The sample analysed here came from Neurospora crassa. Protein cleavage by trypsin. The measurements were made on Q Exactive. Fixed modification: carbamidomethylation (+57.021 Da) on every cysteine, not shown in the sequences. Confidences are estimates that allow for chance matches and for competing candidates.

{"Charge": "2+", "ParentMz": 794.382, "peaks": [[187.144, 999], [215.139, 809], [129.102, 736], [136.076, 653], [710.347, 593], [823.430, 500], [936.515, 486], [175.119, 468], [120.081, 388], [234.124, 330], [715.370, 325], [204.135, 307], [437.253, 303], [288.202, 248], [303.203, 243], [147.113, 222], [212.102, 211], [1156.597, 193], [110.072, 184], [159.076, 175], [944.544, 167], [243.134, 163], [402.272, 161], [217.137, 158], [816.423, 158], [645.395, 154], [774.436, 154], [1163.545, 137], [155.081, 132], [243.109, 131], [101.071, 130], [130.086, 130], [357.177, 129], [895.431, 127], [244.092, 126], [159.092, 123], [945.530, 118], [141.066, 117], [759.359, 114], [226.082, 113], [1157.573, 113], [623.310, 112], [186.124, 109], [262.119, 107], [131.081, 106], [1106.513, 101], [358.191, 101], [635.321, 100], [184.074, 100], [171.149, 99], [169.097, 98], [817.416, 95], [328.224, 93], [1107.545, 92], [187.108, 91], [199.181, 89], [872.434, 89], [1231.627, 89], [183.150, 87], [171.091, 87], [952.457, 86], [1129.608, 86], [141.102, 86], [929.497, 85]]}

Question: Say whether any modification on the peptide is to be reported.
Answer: No, none to report.

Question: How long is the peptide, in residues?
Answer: Residue count: 15.

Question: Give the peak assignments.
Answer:
y1 175.119
y3 437.253
y5 623.310
y6 710.347
y7 823.430
y8 936.515
y10 1156.597
b2 159.076
b2-H2O 141.066
b3-H2O 212.102
a2 131.081
imm. Y 136.076

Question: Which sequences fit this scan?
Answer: ASASDGYLISADVYR - 0.99

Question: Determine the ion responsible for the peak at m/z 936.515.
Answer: m/z 936.515: y8, the last 8 residues (LISADVYR), charge 1+.

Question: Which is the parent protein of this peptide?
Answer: Phenylalanine--tRNA ligase, mitochondrial (NCU01512, Q1K5K3), residues 186 to 200.

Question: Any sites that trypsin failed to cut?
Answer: There are none.